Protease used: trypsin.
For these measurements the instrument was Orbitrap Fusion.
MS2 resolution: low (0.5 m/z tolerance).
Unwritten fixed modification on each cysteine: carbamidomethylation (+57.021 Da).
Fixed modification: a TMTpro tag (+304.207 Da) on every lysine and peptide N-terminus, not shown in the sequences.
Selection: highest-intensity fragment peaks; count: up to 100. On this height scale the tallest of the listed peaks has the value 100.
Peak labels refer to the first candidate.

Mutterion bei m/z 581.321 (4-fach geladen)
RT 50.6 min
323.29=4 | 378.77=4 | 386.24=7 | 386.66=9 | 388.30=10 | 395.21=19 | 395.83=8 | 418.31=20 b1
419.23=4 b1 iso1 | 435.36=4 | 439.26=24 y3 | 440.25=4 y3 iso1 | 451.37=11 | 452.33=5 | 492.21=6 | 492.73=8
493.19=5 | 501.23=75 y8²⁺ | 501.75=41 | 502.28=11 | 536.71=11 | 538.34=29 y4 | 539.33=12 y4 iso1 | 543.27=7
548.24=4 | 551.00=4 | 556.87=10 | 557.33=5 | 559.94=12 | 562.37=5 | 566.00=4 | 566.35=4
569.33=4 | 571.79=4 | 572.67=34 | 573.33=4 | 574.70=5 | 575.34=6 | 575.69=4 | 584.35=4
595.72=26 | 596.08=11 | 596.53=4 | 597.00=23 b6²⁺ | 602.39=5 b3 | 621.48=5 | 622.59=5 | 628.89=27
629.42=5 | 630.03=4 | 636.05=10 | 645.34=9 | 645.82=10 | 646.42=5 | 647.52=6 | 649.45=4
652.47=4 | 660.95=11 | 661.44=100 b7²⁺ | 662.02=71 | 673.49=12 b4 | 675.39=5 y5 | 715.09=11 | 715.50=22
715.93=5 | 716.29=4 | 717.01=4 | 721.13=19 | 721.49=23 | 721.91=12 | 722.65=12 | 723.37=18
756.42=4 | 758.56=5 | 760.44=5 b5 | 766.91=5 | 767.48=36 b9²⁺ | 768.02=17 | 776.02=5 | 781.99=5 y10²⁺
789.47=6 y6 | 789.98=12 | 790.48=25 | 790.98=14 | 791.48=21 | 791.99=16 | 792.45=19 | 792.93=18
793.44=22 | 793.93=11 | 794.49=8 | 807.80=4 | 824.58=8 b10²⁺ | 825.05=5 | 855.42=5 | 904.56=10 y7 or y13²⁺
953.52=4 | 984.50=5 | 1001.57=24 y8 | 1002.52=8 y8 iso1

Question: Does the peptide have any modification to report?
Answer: No, there is none to report.

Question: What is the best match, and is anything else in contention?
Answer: LPSASKEPDNHVYTR, probability 99%

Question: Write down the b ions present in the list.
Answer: b1, b3, b4, b5, b6, b7, b9 and b10.